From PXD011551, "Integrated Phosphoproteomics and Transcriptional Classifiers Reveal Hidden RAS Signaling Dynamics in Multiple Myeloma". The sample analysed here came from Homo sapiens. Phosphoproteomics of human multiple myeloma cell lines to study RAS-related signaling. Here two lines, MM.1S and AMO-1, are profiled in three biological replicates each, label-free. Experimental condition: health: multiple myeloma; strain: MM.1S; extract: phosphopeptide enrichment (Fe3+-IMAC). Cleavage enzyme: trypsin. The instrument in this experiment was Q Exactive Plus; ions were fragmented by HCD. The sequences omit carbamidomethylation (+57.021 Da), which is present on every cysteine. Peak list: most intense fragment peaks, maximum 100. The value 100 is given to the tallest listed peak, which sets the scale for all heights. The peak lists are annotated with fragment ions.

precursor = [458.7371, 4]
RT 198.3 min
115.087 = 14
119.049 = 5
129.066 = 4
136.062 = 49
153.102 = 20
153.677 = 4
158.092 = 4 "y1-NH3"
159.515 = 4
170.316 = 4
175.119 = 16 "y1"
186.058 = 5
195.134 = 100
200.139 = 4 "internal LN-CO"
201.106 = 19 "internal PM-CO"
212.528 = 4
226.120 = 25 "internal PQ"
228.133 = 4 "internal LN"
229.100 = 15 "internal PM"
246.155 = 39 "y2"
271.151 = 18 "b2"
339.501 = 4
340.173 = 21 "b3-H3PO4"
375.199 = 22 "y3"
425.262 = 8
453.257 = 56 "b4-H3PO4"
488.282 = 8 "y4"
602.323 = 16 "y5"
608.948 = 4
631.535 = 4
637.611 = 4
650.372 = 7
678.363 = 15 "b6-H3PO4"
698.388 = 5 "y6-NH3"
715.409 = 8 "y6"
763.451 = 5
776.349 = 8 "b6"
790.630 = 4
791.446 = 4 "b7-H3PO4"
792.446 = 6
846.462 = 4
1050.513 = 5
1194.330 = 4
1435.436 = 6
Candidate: RNS[+79.9663]LPQIPMLNLEAR
Conf.: confident
Alternatives: nothing close
Chemical formula: C75H131N24O25PS
Precursor error: +0.9 ppm
Explained intensity: 53%
Source protein: Protein-tyrosine kinase 2-beta (PTK2B, Q14289)
Residues: 373-387
Neutral mass: 1830.919 Da
Order not fixed by the main ion series: R1-N2, S3-Q6, I7-M9